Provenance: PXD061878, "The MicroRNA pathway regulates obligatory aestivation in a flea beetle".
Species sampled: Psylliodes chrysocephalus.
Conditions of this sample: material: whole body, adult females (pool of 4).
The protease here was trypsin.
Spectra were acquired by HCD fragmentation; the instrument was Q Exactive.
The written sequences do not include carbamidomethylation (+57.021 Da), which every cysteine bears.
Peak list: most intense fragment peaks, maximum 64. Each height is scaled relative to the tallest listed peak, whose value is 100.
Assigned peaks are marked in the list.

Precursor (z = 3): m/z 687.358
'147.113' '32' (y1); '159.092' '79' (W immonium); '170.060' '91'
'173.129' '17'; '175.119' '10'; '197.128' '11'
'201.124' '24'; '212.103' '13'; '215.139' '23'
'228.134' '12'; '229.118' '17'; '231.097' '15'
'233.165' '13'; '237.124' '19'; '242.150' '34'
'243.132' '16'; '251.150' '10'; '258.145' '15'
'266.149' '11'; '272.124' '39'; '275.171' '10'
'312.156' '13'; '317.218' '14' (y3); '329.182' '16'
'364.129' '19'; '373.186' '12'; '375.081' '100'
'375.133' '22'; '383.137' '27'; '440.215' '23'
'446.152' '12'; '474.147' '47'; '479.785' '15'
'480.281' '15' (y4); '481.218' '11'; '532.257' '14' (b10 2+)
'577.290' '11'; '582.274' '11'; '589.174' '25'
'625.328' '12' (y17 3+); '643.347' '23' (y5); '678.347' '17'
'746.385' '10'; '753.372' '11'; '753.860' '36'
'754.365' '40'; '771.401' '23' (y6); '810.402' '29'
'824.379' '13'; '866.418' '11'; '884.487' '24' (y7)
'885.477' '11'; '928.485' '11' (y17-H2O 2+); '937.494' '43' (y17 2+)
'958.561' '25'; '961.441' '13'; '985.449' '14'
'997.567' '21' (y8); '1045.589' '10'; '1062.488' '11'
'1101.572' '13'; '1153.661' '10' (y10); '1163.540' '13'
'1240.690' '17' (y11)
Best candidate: WPNVDAHSGVLLQYYGLK
Chance of being right: 99%
PTMs: none; Chemical formula: C97H142N24O26; Theoretical neutral mass: 2059.0527 Da; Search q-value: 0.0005; Source protein: Citrate synthase (PSYICH_LOCUS8557, A0A9P0CYN4); Position in protein: 401-418; Taxon: Psylliodes chrysocephalus; Cleavage: one end was not made by the enzyme; Stretches of unproven order: P2-H7, G9-V10, G16-L17